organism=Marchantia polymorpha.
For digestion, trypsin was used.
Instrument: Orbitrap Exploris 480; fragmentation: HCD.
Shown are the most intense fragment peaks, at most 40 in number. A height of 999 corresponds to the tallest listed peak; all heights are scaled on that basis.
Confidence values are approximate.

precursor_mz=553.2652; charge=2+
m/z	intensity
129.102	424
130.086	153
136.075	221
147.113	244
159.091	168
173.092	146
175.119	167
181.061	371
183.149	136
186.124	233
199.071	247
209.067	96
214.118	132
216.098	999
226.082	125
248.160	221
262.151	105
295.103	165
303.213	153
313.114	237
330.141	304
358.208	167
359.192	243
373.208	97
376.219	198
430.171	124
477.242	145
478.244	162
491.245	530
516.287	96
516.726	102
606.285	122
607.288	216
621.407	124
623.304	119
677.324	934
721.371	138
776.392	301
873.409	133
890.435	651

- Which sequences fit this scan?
  #1 SQNVWDQTK [99%]

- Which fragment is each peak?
  216.098 b2, 677.324 y5, 890.435 y7, 491.245 y4, 129.102 y1-H2O, 330.141 b3, 776.392 y6, 199.071 b2-NH3, 147.113 y1, 359.192 y3-NH3, 313.114 b3-NH3, 186.124 internal-NV-CO, 248.160 y2, 376.219 y3, 159.091 immonium W, 358.208 y3-H2O, 130.086 y1-NH3, 873.409 y7-NH3, 214.118 internal-NV, 430.171 internal-WDQ